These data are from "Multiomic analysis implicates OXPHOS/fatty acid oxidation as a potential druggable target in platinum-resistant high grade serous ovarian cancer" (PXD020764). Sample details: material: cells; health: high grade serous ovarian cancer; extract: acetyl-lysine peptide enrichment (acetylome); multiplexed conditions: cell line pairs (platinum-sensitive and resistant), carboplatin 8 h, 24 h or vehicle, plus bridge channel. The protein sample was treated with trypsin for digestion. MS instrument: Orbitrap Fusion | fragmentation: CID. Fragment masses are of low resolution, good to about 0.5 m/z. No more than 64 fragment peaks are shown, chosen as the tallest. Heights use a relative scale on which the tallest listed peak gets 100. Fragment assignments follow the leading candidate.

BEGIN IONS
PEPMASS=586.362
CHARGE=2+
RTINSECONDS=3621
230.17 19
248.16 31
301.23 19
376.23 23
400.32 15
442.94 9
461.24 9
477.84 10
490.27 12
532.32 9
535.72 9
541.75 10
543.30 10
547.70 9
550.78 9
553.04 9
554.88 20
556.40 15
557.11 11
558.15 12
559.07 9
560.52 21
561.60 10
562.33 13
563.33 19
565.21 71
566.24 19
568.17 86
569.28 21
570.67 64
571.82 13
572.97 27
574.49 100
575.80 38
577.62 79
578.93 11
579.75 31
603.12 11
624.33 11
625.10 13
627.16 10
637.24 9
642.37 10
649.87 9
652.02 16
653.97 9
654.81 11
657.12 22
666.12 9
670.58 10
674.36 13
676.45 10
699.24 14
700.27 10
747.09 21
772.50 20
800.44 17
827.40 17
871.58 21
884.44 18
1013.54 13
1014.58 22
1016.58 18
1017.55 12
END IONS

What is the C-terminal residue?
The residue is arginine (R).

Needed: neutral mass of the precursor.
1170.709 Da; that is (m/z − 1.00728) times 2.

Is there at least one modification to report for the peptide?
Yes. Modification(s): a TMT 6/10/11-plex tag on the N-terminus and acetylation on K5.

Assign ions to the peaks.
772.50 y6
871.58 y7
301.23 b1
400.32 b2
827.40 b5
884.44 b6
568.17 b3-H2O
577.62 prec-H2O^2
569.28 b3-H2O iso1

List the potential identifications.
1. [+229.1629]-AVWAK[+42.0106]GIR (prob. 95%)

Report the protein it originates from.
Large ribosomal subunit protein eL31 (RPL31, P62899), residues 71 to 78.

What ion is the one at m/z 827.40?
The m/z 827.40 peak is b5, meaning the first 5 residues (AVWAK), charge 1+.